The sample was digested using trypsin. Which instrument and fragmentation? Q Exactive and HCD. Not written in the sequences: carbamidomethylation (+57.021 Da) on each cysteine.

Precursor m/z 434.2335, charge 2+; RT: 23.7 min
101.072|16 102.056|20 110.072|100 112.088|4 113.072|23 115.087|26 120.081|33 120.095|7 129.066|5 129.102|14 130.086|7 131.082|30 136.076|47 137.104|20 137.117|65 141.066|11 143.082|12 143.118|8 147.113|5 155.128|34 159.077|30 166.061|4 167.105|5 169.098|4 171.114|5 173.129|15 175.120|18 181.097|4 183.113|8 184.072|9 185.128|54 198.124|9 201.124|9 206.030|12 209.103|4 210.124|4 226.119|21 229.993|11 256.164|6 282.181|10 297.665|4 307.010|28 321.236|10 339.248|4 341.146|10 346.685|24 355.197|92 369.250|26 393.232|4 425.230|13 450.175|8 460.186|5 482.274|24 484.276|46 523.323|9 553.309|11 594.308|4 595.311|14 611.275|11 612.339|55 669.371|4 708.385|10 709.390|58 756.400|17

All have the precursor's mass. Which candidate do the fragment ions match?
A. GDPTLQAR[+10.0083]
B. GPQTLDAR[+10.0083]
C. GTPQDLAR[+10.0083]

C fits best.

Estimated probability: 0.99
Peak labels:
ion	m/z
imm. Q	101.072
a2	131.082
b2-H2O	141.066
b2	159.077
y1	185.128
y2	256.164
y5-H2O^2	297.665
int(PQD)	341.146
y6-NH3^2	346.685
y6^2	355.197
y3	369.250
parent-H2O^2	425.230
y4	484.276
y5-NH3	595.311
y5	612.339
y6	709.390